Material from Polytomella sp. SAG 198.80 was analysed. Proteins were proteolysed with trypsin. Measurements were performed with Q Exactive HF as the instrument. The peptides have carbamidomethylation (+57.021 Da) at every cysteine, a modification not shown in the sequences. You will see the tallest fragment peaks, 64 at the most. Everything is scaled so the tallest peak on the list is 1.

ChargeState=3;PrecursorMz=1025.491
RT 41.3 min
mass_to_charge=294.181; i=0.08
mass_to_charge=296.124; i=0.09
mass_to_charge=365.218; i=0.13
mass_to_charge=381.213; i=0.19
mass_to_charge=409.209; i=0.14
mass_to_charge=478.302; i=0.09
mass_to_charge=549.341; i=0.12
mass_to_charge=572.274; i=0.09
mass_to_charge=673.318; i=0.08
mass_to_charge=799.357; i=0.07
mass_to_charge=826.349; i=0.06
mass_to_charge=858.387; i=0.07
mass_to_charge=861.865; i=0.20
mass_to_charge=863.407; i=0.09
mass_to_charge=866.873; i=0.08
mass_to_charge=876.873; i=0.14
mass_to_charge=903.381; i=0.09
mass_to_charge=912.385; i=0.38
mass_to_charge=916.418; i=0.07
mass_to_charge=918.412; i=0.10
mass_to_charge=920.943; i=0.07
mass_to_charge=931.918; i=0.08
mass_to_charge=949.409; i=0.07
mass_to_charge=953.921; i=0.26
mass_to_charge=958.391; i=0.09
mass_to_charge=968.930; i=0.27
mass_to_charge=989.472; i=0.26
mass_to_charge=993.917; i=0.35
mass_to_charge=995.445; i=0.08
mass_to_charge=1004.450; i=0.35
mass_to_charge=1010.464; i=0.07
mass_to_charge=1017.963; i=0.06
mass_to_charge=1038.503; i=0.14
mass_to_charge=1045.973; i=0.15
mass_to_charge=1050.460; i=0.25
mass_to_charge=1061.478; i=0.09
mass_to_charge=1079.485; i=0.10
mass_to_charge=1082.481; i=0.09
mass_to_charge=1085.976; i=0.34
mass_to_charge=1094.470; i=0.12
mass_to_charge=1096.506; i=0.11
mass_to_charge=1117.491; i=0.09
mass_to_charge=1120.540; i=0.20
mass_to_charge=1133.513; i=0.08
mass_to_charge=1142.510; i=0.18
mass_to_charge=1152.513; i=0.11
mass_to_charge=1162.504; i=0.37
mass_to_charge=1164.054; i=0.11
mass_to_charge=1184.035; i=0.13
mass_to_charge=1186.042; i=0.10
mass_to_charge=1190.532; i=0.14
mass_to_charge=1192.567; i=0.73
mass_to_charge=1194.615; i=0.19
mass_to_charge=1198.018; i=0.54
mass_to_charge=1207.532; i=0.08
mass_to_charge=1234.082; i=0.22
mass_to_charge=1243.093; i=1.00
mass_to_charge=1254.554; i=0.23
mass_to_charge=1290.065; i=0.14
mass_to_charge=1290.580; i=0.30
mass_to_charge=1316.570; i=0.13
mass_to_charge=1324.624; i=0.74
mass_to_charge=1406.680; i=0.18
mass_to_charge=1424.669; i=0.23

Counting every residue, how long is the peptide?
Its length is 27 residues.

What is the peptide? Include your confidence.
EPSLYTGSYVHDRYPDATECAIAIAFK
Conf.: 99%
Competing matches: none

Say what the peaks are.
294.181  y2
296.124  b3-H2O
365.218  y3
409.209  b4-H2O
478.302  y4
549.341  y5
572.274  b5-H2O
673.318  b6-H2O
920.943  y16++
931.918  b16-H2O++
989.472  y17++
1017.963  b18-H2O++
1079.485  b10-H2O
1082.481  b19-H2O++
1120.540  y19++
1162.504  b20-H2O++
1164.054  y20++
1184.035  y21-NH3++
1192.567  y21++
1194.615  y11
1198.018  b21-H2O++
1234.082  y22-H2O++
1243.093  y22++
1254.554  b22-H2O++
1290.065  b23-H2O++
1290.580  b23-NH3++
1324.624  y23++
1406.680  y13
1424.669  y25++

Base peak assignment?
m/z 1243.093: y22++, the last 22 residues (TGSYVHDRYPDATECAIAIAFK), charge 2+.